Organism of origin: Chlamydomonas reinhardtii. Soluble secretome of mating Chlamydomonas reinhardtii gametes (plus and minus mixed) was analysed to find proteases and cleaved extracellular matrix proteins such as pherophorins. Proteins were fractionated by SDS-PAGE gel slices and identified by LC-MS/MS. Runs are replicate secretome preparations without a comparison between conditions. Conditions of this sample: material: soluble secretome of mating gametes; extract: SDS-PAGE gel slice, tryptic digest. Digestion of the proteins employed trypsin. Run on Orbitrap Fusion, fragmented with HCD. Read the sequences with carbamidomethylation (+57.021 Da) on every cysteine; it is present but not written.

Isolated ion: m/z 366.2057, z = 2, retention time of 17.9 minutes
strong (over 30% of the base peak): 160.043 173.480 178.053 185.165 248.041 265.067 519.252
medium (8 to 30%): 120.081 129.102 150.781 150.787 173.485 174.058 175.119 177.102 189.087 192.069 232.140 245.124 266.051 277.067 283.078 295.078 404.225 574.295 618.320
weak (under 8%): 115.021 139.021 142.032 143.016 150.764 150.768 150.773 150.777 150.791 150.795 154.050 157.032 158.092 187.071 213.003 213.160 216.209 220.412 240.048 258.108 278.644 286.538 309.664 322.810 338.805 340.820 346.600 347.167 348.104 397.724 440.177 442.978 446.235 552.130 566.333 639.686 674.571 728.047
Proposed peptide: LVDAASR (0.95)
Molecular formula: C30H54N10O11; Calculated monoisotopic mass: 730.3974 Da; Bond coverage: 4 of 6; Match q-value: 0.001; Source protein: NAD(P)-binding domain-containing protein (CHLRE_11g467755v5, A0A2K3D7X2); Position in protein: 167-173; Species: Chlamydomonas reinhardtii; Measured neutral mass: 730.397 Da; Order not shown by the fragments: A4-S6
Fragment ions: 158.092 is y1-NH3; 175.119 is y1; 185.165 is a2; 213.160 is b2; 245.124 is y2-NH3; 258.108 is int(DAA); 309.664 is y6++; 404.225 is y4; 519.252 is y5; 618.320 is y6